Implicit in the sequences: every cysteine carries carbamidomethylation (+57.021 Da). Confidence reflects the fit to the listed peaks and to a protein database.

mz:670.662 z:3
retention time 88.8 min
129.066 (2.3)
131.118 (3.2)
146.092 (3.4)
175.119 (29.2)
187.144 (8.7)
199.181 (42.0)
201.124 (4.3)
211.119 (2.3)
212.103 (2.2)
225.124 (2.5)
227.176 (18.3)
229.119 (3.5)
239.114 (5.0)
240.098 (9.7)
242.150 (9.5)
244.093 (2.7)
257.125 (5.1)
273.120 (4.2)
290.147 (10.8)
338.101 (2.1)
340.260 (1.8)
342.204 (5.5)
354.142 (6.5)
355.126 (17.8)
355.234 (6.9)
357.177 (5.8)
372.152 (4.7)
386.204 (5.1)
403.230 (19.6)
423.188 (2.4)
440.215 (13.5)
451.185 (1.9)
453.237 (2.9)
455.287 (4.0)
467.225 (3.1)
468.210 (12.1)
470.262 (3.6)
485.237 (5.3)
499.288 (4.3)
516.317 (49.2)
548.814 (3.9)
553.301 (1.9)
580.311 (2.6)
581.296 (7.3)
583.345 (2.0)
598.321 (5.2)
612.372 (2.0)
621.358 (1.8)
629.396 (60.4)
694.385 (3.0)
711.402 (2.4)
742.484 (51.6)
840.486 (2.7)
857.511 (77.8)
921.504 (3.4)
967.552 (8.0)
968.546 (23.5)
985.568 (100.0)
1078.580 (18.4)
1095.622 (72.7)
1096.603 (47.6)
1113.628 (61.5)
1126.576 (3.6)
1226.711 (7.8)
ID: LLQSYQTFSHLWSDER 55%; else another sequence or form 45%
Neutral mass: 2008.964 Da
Ion assignments:
129.066 (2.3) = ?
131.118 (3.2) = ?
146.092 (3.4) = ?
175.119 (29.2) = y1
187.144 (8.7) = ?
199.181 (42.0) = a2
201.124 (4.3) = ?
211.119 (2.3) = ?
212.103 (2.2) = ?
225.124 (2.5) = ?
227.176 (18.3) = b2
229.119 (3.5) = ?
239.114 (5.0) = ?
240.098 (9.7) = ?
242.150 (9.5) = ?
244.093 (2.7) = ?
257.125 (5.1) = ?
273.120 (4.2) = ?
290.147 (10.8) = ?
338.101 (2.1) = ?
340.260 (1.8) = ?
342.204 (5.5) = ?
354.142 (6.5) = ?
355.126 (17.8) = ?
355.234 (6.9) = b3
357.177 (5.8) = ?
372.152 (4.7) = ?
386.204 (5.1) = ?
403.230 (19.6) = ?
423.188 (2.4) = ?
440.215 (13.5) = ?
451.185 (1.9) = ?
453.237 (2.9) = ?
455.287 (4.0) = ?
467.225 (3.1) = ?
468.210 (12.1) = ?
470.262 (3.6) = ?
485.237 (5.3) = ?
499.288 (4.3) = ?
516.317 (49.2) = ?
548.814 (3.9) = ?
553.301 (1.9) = ?
580.311 (2.6) = ?
581.296 (7.3) = ?
583.345 (2.0) = ?
598.321 (5.2) = ?
612.372 (2.0) = ?
621.358 (1.8) = ?
629.396 (60.4) = ?
694.385 (3.0) = ?
711.402 (2.4) = ?
742.484 (51.6) = ?
840.486 (2.7) = ?
857.511 (77.8) = ?
921.504 (3.4) = ?
967.552 (8.0) = ?
968.546 (23.5) = ?
985.568 (100.0) = ?
1078.580 (18.4) = ?
1095.622 (72.7) = ?
1096.603 (47.6) = ?
1113.628 (61.5) = ?
1126.576 (3.6) = ?
1226.711 (7.8) = ?
Apparently also in the isolation window: LLQQDIILLDR [z=2] - y2 290.147, y3 403.230, y4 516.317, b5 598.321, y5 629.396, b6 711.402, y6 742.484, y7 857.511, y8 985.568, y9 1113.628, y10 1226.711

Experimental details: Recorded for this sample: organism: Cuerna striata; material: spermatostyles (pooled from several males); extract: SDS-PAGE gel slice, in-gel tryptic digest; fraction: gel slice 2. Digestion: trypsin. Data were collected on Orbitrap Fusion Lumos.